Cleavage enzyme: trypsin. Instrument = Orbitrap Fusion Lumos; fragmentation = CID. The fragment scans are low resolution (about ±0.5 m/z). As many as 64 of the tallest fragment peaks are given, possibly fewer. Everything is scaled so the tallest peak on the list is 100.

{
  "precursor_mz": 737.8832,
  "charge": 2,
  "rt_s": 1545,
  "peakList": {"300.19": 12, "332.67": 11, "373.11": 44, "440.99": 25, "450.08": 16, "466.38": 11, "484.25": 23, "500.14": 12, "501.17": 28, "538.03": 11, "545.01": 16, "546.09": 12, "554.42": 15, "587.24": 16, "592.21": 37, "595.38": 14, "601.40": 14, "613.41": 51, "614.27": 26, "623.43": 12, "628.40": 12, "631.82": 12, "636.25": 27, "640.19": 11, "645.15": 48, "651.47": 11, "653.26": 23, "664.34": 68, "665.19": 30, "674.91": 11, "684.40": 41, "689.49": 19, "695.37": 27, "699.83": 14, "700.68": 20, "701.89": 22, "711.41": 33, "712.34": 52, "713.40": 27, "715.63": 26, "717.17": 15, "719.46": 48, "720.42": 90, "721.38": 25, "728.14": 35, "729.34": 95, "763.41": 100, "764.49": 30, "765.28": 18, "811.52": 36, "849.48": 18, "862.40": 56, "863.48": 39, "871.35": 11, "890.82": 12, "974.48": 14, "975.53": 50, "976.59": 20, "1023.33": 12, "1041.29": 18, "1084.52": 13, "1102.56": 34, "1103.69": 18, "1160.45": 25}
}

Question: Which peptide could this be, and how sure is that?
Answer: VSQGQLVVM(diox)QPEK
How sure: 90%

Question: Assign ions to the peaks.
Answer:
373.11,y3
484.25,y4-17
500.14,b5
501.17,y4
595.38,b6-18
613.41,b6
614.27,b6 13C
645.15,y11^2
664.34,y5
665.19,y5 13C
695.37,b7-17
712.34,b7
713.40,b7 13C
729.34,parent-18^2
763.41,y6
764.49,y6 13C
811.52,b8
862.40,y7
863.48,y7 13C
974.48,b9
975.53,y8
976.59,y8 13C
1084.52,b10-18
1102.56,b10

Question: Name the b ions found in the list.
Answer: b5, b6, b7, b8, b9 and b10.

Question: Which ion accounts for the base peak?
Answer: That peak, m/z 763.41, is y6: the last 6 residues (VMQPEK), charge 1+.

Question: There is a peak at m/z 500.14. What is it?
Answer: m/z 500.14 is due to b5, that is, the first 5 residues (VSQGQ), charge 1+.